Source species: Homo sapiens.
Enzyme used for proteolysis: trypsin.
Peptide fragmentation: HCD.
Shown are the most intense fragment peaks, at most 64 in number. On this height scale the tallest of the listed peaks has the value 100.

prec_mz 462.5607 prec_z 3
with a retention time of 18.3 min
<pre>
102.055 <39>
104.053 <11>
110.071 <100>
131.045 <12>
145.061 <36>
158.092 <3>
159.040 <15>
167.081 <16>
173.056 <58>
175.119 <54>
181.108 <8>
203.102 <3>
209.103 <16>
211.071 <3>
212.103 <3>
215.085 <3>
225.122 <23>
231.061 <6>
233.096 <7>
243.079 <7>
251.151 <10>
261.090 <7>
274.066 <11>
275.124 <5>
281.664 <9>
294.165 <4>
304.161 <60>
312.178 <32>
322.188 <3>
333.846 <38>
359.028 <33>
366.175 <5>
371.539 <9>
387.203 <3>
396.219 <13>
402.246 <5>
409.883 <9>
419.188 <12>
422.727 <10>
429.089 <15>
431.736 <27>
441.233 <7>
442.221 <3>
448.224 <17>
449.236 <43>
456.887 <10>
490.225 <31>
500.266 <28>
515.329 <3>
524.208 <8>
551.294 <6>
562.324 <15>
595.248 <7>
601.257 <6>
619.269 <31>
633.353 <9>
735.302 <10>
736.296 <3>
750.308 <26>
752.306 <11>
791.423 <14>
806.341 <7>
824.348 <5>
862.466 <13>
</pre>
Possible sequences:
1. [Carbamyl]-DDLHAGTALHHR: very high
Modified residues: carbamylation on the N-terminus
Calculated mass: 1384.6596 Da
Precursor mass error: +0.5 ppm
Intensity explained: 55%
Bond coverage: 10 of 11
Protein: POU domain, class 3, transcription factor 3 (POU3F3, P20264)
Residues: 156-167
Protein's organism: Homo sapiens
Residues whose order the peaks leave open: G6-T7
Ion assignments:
| m/z | ion |
|---|---|
| 175.119 | y(1) |
| 312.178 | y(2) |
| 449.236 | y(3) |
| 225.122 | y(3)++ |
| 562.324 | y(4) |
| 281.664 | y(4)++ |
| 633.353 | y(5) |
| 791.423 | y(7) |
| 396.219 | y(7)++ |
| 862.466 | y(8) |
| 431.736 | y(8)++ |
| 500.266 | y(9)++ |
| 333.846 | y(9)+++ |
| 371.539 | y(10)+++ |
| 409.883 | y(11)+++ |
| 159.040 | b(1) |
| 274.066 | b(2) |
| 524.208 | b(4) |
| 595.248 | b(5) |
| 824.348 | b(8) |
| 158.092 | y(1)-NH3 |
| 294.165 | y(2)-H2O |
| 422.727 | y(8)-H2O++ |
| 735.302 | b(7)-H2O |
| 806.341 | b(8)-H2O |
| 131.045 | a(1) |
| 456.887 | precursor-NH3+++ |
| 181.108 | internal-HA-CO |
| 209.103 | internal-HA |
| 251.151 | internal-LH |
| 275.124 | internal-HH |
| 322.188 | internal-LHA |
| 366.175 | internal-DLH |
| 110.071 | immonium H |